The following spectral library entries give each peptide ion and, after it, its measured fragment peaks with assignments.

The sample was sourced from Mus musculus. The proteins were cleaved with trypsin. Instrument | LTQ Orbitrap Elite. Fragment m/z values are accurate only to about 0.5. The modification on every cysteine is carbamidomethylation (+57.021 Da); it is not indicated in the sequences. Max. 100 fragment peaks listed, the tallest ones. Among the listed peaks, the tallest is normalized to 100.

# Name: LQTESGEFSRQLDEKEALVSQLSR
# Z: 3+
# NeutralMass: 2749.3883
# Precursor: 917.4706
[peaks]
503.52 : 3.9 (y4)
566.22 : 6.0
590.42 : 24.7 (y5)
591.51 : 6.2 (y5 13C)
621.79 : 14.7
630.54 : 14.3 (y11^2)
689.44 : 25.9 (y6)
690.62 : 8.9 (y6 13C)
727.62 : 4.3
746.47 : 4.0 (b13^2)
757.94 : 3.7
759.07 : 4.4
759.74 : 4.1
760.83 : 3.7
786.54 : 6.6
788.07 : 3.7
789.08 : 5.5
801.88 : 4.9
802.60 : 24.6 (y7)
803.84 : 8.2
808.60 : 3.3 (y14^2)
811.36 : 4.3
831.64 : 13.3
833.60 : 3.3
837.62 : 19.6
856.55 : 3.9 (y8-NH3)
864.76 : 15.0
866.81 : 5.7
868.24 : 6.8
873.67 : 43.4 (y8)
874.78 : 28.1 (y8 13C)
875.87 : 5.8
879.65 : 4.0
880.31 : 7.1
881.47 : 5.9
882.40 : 4.8
883.07 : 4.5
883.96 : 6.4
886.53 : 4.5 (y15^2)
887.34 : 4.8
888.43 : 4.3
890.40 : 5.8
891.02 : 12.4
891.69 : 4.0
892.65 : 5.2
896.49 : 6.9
898.24 : 3.6
900.34 : 20.2
901.83 : 4.1
903.19 : 6.4
903.83 : 3.7
904.74 : 11.7
905.79 : 8.7
906.62 : 13.7
930.45 : 5.0
931.40 : 5.3
939.31 : 3.3
939.92 : 21.1 (b16^2)
959.45 : 4.5
963.06 : 4.2
966.80 : 3.3
975.21 : 20.4 (b17^2)
1002.62 : 31.7 (y9)
1003.72 : 21.0
1004.63 : 14.4
1013.07 : 3.4
1015.22 : 3.3
1022.97 : 6.5
1031.58 : 5.5 (b18^2)
1032.58 : 8.0
1045.23 : 3.3
1059.23 : 4.3
1063.32 : 4.0
1068.18 : 5.0 (y18^2)
1081.49 : 17.0 (b19^2)
1084.56 : 4.3
1096.81 : 11.0 (y19^2)
1097.90 : 8.0
1125.02 : 4.3
1126.68 : 3.6
1130.73 : 4.1 (y10)
1132.42 : 3.7
1140.60 : 32.2
1205.13 : 22.9
1245.26 : 3.5 (b22^2)
1246.19 : 13.9 (y22-H2O^2)
1247.24 : 7.6
1250.70 : 3.4
1252.68 : 3.5
1255.01 : 7.3
1255.90 : 100.0
1259.76 : 7.7 (y11)
1374.99 : 4.4
1376.72 : 5.1 (b12)
1377.97 : 3.9
1491.88 : 16.9 (b13)
1492.91 : 13.9 (b13 13C)
1493.83 : 5.8
1620.91 : 4.7 (b14)
1622.03 : 3.8 (b14 13C)
Probability correct: 0.99

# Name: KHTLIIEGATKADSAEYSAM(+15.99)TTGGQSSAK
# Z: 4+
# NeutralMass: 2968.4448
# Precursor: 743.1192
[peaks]
338.12 : 100.0
339.14 : 21.9
552.28 : 26.9
562.22 : 8.9
577.44 : 11.8 (y6)
599.25 : 8.9
610.68 : 10.8
630.04 : 15.6
633.38 : 24.0
634.37 : 23.5
635.52 : 12.2
639.50 : 17.1
642.07 : 13.6
651.59 : 8.0
657.06 : 22.1
662.33 : 11.6
663.17 : 12.2
669.80 : 32.1 (y20^3)
678.67 : 33.0
679.64 : 12.2
690.39 : 19.5
691.19 : 42.9
695.03 : 17.4
697.44 : 19.5
698.46 : 17.5
699.46 : 10.3
700.41 : 10.0
702.25 : 53.1
706.77 : 60.0
708.69 : 16.0
711.28 : 9.9
712.35 : 48.9 (b20^3 or y22^3)
713.62 : 12.7
716.65 : 18.9
718.47 : 13.3
720.45 : 9.9
721.19 : 9.0
722.16 : 16.5
723.01 : 26.2
724.36 : 23.8
725.59 : 79.5
727.84 : 42.3
729.70 : 43.3
730.52 : 46.6
731.56 : 31.5
732.41 : 13.6
733.30 : 17.1
734.15 : 79.5
735.31 : 17.3
754.34 : 25.2
755.36 : 13.0
764.87 : 25.7
765.98 : 13.9
767.92 : 11.2
773.54 : 58.8
779.96 : 19.8
792.60 : 26.3
794.60 : 10.3
798.51 : 10.3
817.68 : 26.9
819.30 : 8.7
833.38 : 21.9 (b16^2)
834.19 : 9.5
836.56 : 21.6 (y9)
841.71 : 22.6
853.50 : 41.9
854.43 : 18.2
860.50 : 34.9 (b25^3)
864.75 : 9.8
877.58 : 45.0
889.39 : 20.6 (y18^2 or b26^3)
912.43 : 16.4
914.87 : 18.8
915.52 : 12.6
918.27 : 22.2
921.47 : 11.1
932.45 : 18.2
934.32 : 8.1
935.95 : 23.2
942.11 : 35.3
948.32 : 9.2
949.64 : 15.6
958.69 : 21.9 (b18^2)
965.42 : 9.8 (y10-H2O)
966.42 : 13.0 (y10-NH3)
967.51 : 9.1 (y10-NH3 13C)
983.25 : 15.7
984.43 : 8.8
985.40 : 9.9
994.15 : 34.6 (b19^2)
1067.58 : 14.2 (b20^2)
1068.49 : 11.0
1069.48 : 8.2
1146.54 : 85.4
1147.59 : 53.7
1148.61 : 17.4
1195.62 : 14.0
1196.68 : 8.5
1355.69 : 16.9
1356.66 : 11.5
Probability correct: 0.99

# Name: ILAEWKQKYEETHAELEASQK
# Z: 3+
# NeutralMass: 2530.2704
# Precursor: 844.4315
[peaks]
419.29 : 58.2
507.28 : 12.5
534.46 : 27.6
613.54 : 14.3
617.18 : 47.2
662.26 : 10.5
675.51 : 16.7 (y6)
686.26 : 10.3 (y12^2)
701.28 : 11.4
702.60 : 19.2
715.36 : 9.7
716.38 : 13.0
723.59 : 17.2
728.46 : 23.6
731.12 : 100.0
734.47 : 20.6
739.56 : 18.4
745.78 : 19.6
749.72 : 11.9
750.47 : 14.3
751.30 : 51.9
758.99 : 10.7
761.53 : 12.7
763.51 : 16.6
767.80 : 48.3 (y13^2)
768.91 : 19.4
769.70 : 68.4
780.73 : 10.6
793.60 : 9.9
795.42 : 18.6
796.41 : 16.2
798.10 : 25.5
803.90 : 14.5
804.52 : 21.3 (y7)
805.61 : 16.5
807.15 : 68.3 (y20^3)
809.60 : 18.6
811.02 : 19.9
813.97 : 9.7
815.78 : 28.0
818.18 : 26.0
820.30 : 18.2
823.40 : 57.4
826.83 : 44.1
827.77 : 21.5
829.06 : 26.9 (b13^2)
829.84 : 43.3
830.65 : 13.6
831.91 : 23.1 (y14^2)
833.13 : 44.0
835.58 : 25.1
836.72 : 12.8
864.59 : 16.8 (b14^2)
865.57 : 10.1
875.51 : 38.2 (y8)
876.54 : 14.6 (y8 13C)
887.82 : 19.1
896.41 : 10.6
927.76 : 11.1
929.41 : 29.1
935.42 : 10.0
936.20 : 14.4
944.67 : 10.7
955.48 : 10.5
960.33 : 28.6 (y16^2)
961.52 : 33.7
962.89 : 12.7
965.71 : 11.4
986.05 : 25.1
1006.81 : 27.4
1013.74 : 23.5
1026.58 : 11.0
1030.51 : 14.0
1041.58 : 12.4
1042.54 : 11.8
1050.85 : 60.3
1052.88 : 13.6
1053.58 : 45.7
1064.14 : 12.7
1076.61 : 19.4
1085.65 : 17.5 (b18^2)
1086.54 : 19.5
1095.36 : 33.6
1109.13 : 9.9
1113.68 : 12.3 (y10)
1117.62 : 16.1 (y18^2)
1118.59 : 11.9
1120.90 : 17.8
1129.04 : 12.2 (b19^2)
1129.91 : 13.6
1153.74 : 69.5
1154.80 : 10.7
1155.66 : 19.8
1184.91 : 23.4
1193.00 : 10.8 (b20^2)
1194.21 : 42.5
1202.58 : 14.6
1270.72 : 75.7
1271.68 : 44.8
1514.82 : 10.4
Probability correct: 0.99

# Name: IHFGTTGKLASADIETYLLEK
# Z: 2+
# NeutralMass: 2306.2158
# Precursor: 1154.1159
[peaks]
398.35 : 9.2 (b3)
502.41 : 10.0 (y4)
639.61 : 10.3
665.42 : 8.4 (y5)
714.53 : 8.6 (b7)
766.45 : 30.0 (y6)
767.71 : 10.2
813.15 : 9.0
822.24 : 15.9
824.68 : 7.6 (b8-H2O)
842.66 : 24.8 (b8)
843.59 : 8.1 (b8 13C)
885.82 : 8.3
889.92 : 10.4
894.70 : 43.8
895.71 : 20.3
903.55 : 25.4
904.18 : 19.7
937.60 : 37.7 (b9-H2O)
938.62 : 19.5
946.57 : 8.7
951.35 : 24.6
955.64 : 19.3 (b9)
960.39 : 52.5 (b18^2)
999.10 : 21.8
1007.87 : 16.7
1008.66 : 45.1 (y8)
1009.70 : 23.4
1010.91 : 8.7
1016.61 : 18.4
1017.26 : 18.6
1020.18 : 20.1
1021.10 : 13.1
1026.71 : 37.3 (b10)
1027.65 : 18.4 (b10 13C)
1028.59 : 12.7
1029.20 : 100.0 (y19^2)
1029.85 : 47.0
1050.01 : 7.9
1063.92 : 10.0
1068.74 : 9.9
1071.91 : 12.1
1073.09 : 14.6
1080.95 : 7.9 (b20^2)
1081.73 : 40.3
1088.70 : 13.1
1089.68 : 9.1
1098.03 : 47.0 (y20^2)
1109.97 : 10.5
1110.95 : 10.4
1112.09 : 11.2
1113.66 : 16.9 (b11)
1114.99 : 10.5
1118.44 : 9.3
1123.56 : 33.9 (y9)
1124.54 : 9.1 (y9 13C)
1126.99 : 17.5
1127.92 : 17.4
1132.88 : 63.4
1133.67 : 20.0
1134.66 : 11.0
1136.55 : 42.2
1137.51 : 16.5
1138.13 : 13.5
1138.99 : 8.1
1140.01 : 10.3
1179.71 : 15.4
1180.85 : 12.0
1184.95 : 17.1
1185.68 : 8.9
1194.78 : 18.8 (y10)
1245.78 : 7.7
1281.75 : 39.4 (y11)
1282.80 : 28.4 (y11 13C)
1299.79 : 28.6 (b13)
1300.92 : 28.9 (b13 13C)
1352.81 : 57.5 (y12)
1353.82 : 32.2 (y12 13C)
1412.96 : 19.2 (b14)
1414.06 : 13.9 (b14 13C)
1429.03 : 9.2
1465.91 : 45.6 (y13)
1466.96 : 41.4 (y13 13C)
1468.02 : 10.9
1541.87 : 20.5 (b15)
1543.06 : 19.7 (b15 13C)
1551.32 : 9.5
1594.09 : 13.9 (y14)
1595.12 : 9.5 (y14 13C)
1651.05 : 26.2 (y15)
1652.09 : 18.0 (y15 13C)
1752.35 : 13.0
1753.09 : 10.5
1754.00 : 8.5
1806.05 : 9.2 (b17)
1807.19 : 11.0 (b17 13C)
1910.21 : 14.8 (y18)
1911.20 : 15.7 (y18 13C)
1919.50 : 19.6
1920.52 : 8.3
Probability correct: 0.99